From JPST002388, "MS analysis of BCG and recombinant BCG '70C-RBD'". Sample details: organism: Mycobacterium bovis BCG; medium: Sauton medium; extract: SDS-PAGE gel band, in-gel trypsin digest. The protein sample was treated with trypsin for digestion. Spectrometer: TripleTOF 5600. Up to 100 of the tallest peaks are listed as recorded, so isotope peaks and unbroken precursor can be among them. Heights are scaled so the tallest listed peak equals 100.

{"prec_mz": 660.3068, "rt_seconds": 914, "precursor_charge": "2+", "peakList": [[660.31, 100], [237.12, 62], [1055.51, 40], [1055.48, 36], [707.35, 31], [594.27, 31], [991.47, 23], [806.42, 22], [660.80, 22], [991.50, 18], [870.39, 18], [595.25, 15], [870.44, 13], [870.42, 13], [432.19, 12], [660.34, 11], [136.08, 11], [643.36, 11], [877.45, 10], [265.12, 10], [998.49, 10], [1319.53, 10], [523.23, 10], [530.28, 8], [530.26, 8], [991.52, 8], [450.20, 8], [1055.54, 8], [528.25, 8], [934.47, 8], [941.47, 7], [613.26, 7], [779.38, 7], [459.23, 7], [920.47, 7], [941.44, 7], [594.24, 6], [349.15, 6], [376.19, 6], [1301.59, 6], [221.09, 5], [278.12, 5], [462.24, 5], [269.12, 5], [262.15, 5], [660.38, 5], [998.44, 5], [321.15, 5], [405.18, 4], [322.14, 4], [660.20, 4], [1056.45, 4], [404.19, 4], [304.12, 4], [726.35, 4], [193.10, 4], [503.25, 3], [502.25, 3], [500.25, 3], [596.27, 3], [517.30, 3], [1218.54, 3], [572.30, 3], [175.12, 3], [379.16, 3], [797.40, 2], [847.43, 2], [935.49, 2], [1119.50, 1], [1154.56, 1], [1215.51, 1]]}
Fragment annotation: y1 +R 175.12 | y2 +S 262.15 | y3 +N 376.19 | y4 +M[+15.9949] 523.23 | y5 +A 594.27 | y6 +I 707.35 | y7 +Y 870.42 | y8 +A 941.44 | y9 +G 998.49 | y10 +G 1055.51 | y10++ 528.25 | y11 +Y 1218.54 | b2 +TY 265.12 | b3 +G 322.14 | b4 +G 379.16 | b5 +A 450.20 | b6 +Y 613.26 | b7 +I 726.35 | b8 +A 797.40 | y4-CH4SO 459.23 | y6-CH4SO 643.36 | y7-CH4SO 806.42 | y8-CH4SO 877.45 | y10-CH4SO 991.50 | y11-CH4SO 1154.56 | b5-H2O 432.19 | b6-H2O 595.25 | b8-H2O 779.38 | a2 237.12 | prec++ 660.31 | internal YG-CO 193.10 | internal YG 221.09 | internal YGG 278.12 | internal YGGA 349.15 | immonium Y 136.08 | prec++ iso1 660.80
Candidates, best first:
#1 TYGGAYIAM[+15.9949]NSR | 99%
Mods: oxidation on M9
Calculated monoisotopic mass: 1318.5976 Da
Share of listed intensity explained: 68%
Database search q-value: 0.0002
Residues the ladder does not order: none